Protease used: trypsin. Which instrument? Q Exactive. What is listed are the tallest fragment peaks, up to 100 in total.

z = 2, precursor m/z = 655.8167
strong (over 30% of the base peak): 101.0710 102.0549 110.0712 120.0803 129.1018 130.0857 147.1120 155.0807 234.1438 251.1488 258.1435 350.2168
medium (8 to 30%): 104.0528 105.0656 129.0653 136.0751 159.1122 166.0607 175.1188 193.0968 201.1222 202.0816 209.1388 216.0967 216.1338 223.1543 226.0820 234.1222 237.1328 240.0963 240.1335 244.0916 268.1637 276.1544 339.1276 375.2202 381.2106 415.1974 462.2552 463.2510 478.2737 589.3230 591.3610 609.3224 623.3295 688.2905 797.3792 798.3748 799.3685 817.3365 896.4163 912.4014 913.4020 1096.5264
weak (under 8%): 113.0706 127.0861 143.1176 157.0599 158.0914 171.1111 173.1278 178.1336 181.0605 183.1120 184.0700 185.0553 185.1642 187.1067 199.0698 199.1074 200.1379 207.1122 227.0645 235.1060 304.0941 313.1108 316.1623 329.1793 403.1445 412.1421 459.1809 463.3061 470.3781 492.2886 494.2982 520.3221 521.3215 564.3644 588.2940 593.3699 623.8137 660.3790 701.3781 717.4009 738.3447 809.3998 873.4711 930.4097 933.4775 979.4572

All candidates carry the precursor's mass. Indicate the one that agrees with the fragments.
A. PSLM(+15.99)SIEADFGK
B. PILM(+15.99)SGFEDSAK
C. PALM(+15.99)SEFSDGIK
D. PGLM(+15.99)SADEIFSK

The answer is PGLM(+15.99)SADEIFSK, option D.

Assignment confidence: 99%
What each peak is: E immonium = 102.05, M immonium = 104.05, F immonium = 120.08, a2 = 127.09, y1-18 = 129.10, y1-17 = 130.09, y1 = 147.11, b2 = 155.08, y2-18 = 216.13, y2 = 234.14, b3 = 268.16, y3 = 381.21, int. SADE = 403.14, b4 = 415.20, y4 = 494.30, y5 = 623.33, precursor-64^2 = 623.81, b7 = 688.29, y7 = 809.40, b8 = 817.34, b9-18 = 912.40, b9 = 930.41